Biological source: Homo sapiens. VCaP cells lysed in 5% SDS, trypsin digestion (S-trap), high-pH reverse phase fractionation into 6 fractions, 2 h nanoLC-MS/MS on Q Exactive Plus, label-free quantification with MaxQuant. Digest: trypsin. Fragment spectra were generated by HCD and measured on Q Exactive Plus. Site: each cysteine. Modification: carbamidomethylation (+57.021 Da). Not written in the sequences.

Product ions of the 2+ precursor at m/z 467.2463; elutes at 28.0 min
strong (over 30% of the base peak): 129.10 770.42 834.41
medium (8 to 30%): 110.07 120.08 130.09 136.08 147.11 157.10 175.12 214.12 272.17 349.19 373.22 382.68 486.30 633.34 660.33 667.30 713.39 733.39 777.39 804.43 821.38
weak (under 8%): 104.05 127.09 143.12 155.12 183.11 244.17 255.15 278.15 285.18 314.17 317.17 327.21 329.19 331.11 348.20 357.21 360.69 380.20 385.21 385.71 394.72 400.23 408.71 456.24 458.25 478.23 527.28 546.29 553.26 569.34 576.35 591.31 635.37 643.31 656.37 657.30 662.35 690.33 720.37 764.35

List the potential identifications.
VGGSM(ox)LTPR
Chance of being right: 99%

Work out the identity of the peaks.
y1 = 175.12; y2 = 272.17; y3 = 373.22; y4 = 486.30; y5 = 633.34; y5^2 = 317.17; y6 = 720.37; y6^2 = 360.69; y7 = 777.39; y8 = 834.41; b2 = 157.10; b3 = 214.12; y2-NH3 = 255.15; y5-CH4SO = 569.34; y5-CH4SO^2 = 285.18; y6-CH4SO = 656.37; y7-CH4SO = 713.39; y7-H2O^2 = 380.20; y8-CH4SO = 770.42; y8-H2O^2 = 408.71; a2 = 129.10; imm. M = 104.05

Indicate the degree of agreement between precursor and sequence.
Referenced to the computed m/z of 467.2448, the error is +3.3 ppm.

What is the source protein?
Receptor-type tyrosine-protein phosphatase F (PTPRF, P10586), residues 1142 to 1150.

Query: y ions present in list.
y1, y2, y3, y4, y5, y6, y7 and y8.